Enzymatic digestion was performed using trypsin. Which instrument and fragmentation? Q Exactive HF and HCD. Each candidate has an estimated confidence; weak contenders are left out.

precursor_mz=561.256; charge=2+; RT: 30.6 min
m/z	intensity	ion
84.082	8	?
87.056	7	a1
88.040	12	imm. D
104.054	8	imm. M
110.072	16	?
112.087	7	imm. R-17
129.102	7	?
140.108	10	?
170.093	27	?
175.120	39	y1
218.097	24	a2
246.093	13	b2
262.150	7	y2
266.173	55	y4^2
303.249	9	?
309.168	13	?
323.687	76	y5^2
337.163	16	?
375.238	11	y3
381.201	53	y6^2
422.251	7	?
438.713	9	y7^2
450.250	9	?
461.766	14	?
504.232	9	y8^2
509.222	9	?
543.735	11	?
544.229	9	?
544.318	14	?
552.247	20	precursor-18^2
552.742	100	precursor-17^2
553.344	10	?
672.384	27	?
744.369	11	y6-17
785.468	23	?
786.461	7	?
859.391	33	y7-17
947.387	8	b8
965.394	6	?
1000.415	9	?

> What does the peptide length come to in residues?
9 residues.

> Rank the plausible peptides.
NMDDDRLSR 0.99